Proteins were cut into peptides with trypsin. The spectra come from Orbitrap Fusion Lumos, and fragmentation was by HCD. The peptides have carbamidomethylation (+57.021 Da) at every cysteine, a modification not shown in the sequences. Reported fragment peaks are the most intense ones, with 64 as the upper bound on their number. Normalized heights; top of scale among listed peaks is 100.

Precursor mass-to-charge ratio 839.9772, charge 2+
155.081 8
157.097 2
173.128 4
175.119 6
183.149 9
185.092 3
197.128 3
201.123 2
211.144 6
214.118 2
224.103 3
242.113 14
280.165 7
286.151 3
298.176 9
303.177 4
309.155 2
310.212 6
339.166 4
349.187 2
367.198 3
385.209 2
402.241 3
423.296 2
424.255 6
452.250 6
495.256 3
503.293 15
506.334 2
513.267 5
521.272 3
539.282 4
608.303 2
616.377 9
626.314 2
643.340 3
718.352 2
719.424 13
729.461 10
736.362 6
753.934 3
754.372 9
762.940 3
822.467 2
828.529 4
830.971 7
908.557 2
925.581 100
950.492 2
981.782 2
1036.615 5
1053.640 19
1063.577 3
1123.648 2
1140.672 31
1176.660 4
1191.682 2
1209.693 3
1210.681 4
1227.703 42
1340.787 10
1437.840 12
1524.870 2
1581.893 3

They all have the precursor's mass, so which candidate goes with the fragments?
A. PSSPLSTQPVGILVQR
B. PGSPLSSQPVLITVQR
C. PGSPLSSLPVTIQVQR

(B)
The number of matched b and y ions is 5 for A, 27 for B and 18 for C.

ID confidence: confident, 99%
Labelled peaks:
175.119,y1
303.177,y2
402.241,y3
503.293,y4
616.377,y5
729.461,y6
828.529,y7
925.581,y8
1053.640,y9
1140.672,y10
1227.703,y11
1340.787,y12
1437.840,y13
719.424,y13 2+
1524.870,y14
762.940,y14 2+
1581.893,y15
155.081,b2
242.113,b3
339.166,b4
452.250,b5
539.282,b6
626.314,b7
754.372,b8
950.492,b10
1063.577,b11
1176.660,b12
286.151,y2-NH3
908.557,y8-NH3
1036.615,y9-NH3
1123.648,y10-NH3
1209.693,y11-H2O
1210.681,y11-NH3
753.934,y14-H2O 2+
224.103,b3-H2O
521.272,b6-H2O
608.303,b7-H2O
736.362,b8-H2O
214.118,a3
424.255,a5
830.971,precursor-H2O 2+
157.097,int SP-CO
173.128,int LS-CO
183.149,int PL-CO
185.092,int SP
197.128,int PV
201.123,int LS
211.144,int PL
280.165,int SPL-H2O
298.176,int SPL
310.212,int PVL
385.209,int SPLS
423.296,int PVLI
513.267,int PLSSQ